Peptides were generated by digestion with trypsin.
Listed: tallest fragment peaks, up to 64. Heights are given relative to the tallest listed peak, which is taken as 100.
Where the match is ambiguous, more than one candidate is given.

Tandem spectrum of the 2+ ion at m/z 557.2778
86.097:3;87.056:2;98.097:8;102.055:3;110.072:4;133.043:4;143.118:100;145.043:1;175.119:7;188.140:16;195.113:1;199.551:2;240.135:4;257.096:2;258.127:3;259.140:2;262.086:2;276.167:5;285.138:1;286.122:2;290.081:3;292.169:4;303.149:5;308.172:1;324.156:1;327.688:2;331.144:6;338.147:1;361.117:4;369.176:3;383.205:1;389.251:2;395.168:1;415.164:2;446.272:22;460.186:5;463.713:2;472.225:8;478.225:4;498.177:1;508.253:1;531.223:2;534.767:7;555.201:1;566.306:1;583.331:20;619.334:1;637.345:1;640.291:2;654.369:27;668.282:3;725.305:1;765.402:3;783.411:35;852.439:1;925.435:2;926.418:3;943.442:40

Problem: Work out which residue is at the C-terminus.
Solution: It is arginine (R).

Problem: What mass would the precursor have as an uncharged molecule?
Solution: Computed: 1112.541 Da. Method: (m/z − 1.00728) × 2.

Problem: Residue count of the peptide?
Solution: Length: 9 residues.

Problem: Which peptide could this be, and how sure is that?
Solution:
1. [+57.0215]-LC[+57.0215]EAHGITR	0.85
2. other	0.15

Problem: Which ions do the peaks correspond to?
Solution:
ion	m/z
a1	143.12
y8	943.44
y7	783.41
y6	654.37
y4	446.27
y5	583.33
y8++	472.23
y1	175.12
b2	331.14
b3	460.19
y2	276.17
a2	303.15
imm H	110.07
y5++	292.17
imm C(cam)	133.04
C[+57.0215]EA internal	361.12
C[+57.0215]E internal	290.08
y7-H2O	765.40
y8-NH3	926.42
imm L/I	86.10
b5	668.28
imm E	102.06
y3	389.25
y6++	327.69
b4	531.22
y8-NH3++	463.71
y8-H2O	925.44
y2-NH3	259.14
a5	640.29
C[+57.0215]E-CO internal	262.09
y5-NH3	566.31
y7-H2O++	383.21
y6-NH3	637.35
b6	725.31
EAH internal	338.15
C[+57.0215]EAH internal	498.18
HGI internal	308.17
EAHG internal	395.17

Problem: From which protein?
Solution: Major urinary protein (P02761), residues 156 to 164 (not unique: other genes encoding it, 9).